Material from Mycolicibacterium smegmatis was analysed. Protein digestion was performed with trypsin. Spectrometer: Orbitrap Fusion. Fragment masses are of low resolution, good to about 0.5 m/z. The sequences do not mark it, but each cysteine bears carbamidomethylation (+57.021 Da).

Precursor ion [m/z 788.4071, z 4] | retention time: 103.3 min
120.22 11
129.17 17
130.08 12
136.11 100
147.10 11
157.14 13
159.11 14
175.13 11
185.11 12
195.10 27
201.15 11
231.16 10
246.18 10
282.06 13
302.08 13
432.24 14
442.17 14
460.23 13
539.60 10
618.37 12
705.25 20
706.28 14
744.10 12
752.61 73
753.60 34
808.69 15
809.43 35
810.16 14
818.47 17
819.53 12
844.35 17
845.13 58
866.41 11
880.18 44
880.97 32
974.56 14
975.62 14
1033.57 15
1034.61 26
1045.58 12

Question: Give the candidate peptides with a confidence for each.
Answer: GHSAAETIVAGHSVGEIAAYAIAGVISADDAVK
Probability: 99%

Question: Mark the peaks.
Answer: {"y1": 147.10, "y2": 246.18, "y3++": 159.11, "y4": 432.24, "y6": 618.37, "y7": 705.25, "y8": 818.47, "y10": 974.56, "y11": 1045.58, "b2": 195.10, "b3": 282.06, "b9": 866.41, "b16++": 752.61, "b18++": 844.35, "b19++": 880.18, "y1-H2O": 129.17, "imm Y": 136.11}

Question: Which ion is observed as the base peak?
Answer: m/z 136.11 is labelled imm Y, which refers to the immonium ion of tyrosine.